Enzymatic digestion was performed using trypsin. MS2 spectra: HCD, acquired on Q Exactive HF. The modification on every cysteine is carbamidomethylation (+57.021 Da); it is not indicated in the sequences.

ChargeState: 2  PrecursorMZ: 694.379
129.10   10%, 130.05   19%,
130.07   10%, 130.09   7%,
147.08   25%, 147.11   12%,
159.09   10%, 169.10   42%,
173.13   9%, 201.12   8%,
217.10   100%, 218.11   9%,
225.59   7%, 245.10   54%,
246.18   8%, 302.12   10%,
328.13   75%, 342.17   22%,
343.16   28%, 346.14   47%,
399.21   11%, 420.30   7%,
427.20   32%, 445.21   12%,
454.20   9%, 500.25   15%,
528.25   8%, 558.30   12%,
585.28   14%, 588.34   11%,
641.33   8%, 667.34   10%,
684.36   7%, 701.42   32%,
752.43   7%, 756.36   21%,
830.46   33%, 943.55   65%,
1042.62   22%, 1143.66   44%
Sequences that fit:
1. (+26)-SMTVLELNDLVK: likely, 75%
2. other: unlikely, 25%
Observed mass: 1386.743 Da
Peak assignments:
147.11	y1
246.18	y2
588.34	y5
701.42	y6
830.46	y7
943.55	y8
1042.62	y9
1143.66	y10
245.10	b2
346.14	b3
445.21	b4
558.30	b5
129.10	y1-H2O
130.09	y1-NH3
328.13	b3-H2O
427.20	b4-H2O
217.10	a2
173.13	internal TV-CO
201.12	internal TV
343.16	internal LND